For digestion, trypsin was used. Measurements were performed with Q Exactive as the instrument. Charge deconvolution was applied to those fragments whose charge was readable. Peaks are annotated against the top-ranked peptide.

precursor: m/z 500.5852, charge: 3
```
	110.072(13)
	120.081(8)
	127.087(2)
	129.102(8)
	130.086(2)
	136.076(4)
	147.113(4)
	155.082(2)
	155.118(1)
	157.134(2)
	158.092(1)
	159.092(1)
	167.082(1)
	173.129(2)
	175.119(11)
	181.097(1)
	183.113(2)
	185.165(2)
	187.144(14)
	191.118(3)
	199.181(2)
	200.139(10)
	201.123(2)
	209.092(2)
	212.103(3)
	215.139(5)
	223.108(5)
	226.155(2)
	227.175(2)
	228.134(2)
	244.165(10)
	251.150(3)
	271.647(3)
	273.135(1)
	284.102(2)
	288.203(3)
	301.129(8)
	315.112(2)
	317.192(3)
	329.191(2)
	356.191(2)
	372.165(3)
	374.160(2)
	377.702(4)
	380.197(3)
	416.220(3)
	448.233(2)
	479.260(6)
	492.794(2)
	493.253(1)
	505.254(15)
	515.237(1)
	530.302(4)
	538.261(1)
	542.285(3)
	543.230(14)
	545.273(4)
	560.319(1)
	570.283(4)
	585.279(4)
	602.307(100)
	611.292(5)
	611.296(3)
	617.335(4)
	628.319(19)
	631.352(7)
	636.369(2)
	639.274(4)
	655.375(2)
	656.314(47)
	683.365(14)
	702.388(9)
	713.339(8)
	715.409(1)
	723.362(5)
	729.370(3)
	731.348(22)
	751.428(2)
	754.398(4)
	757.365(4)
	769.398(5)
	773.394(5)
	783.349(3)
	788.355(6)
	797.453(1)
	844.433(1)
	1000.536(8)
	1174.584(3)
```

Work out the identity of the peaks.
110.072 -> immonium H, 127.087 -> int. PG-CO, 136.076 -> immonium Y, 155.082 -> int. PG, 158.092 -> y1-NH3, 175.119 -> y1, 199.181 -> int. II-CO, 200.139 -> int. NI-CO, 227.175 -> int. II, 228.134 -> int. NI, 273.135 -> a2, 288.203 -> y2, 301.129 -> b2, 315.112 -> int. PGC[Carbamidomethyl], 356.191 -> int. AGNI, 372.165 -> b3, 448.233 -> y3, 479.260 -> y8++, 505.254 -> y4, 515.237 -> a5, 543.230 -> b5, 585.279 -> y5-NH3, 602.307 -> y5, 628.319 -> a6, 656.314 -> b6, 713.339 -> y6-H2O, 731.348 -> y6, 769.398 -> b7, 844.433 -> y7

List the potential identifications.
YHAGNIIEPGC[Carbamidomethyl]IR - 99%

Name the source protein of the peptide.
Uncharacterized protein (NEMVEDRAFT_v1g118966, A7SHV1), residues 294 to 306.

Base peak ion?
You are looking at y5 at m/z 602.307, which corresponds to the last 5 residues (PGCIR), charge 1+.

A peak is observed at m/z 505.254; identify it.
You are looking at y4 at m/z 505.254, which corresponds to the last 4 residues (GCIR), charge 1+.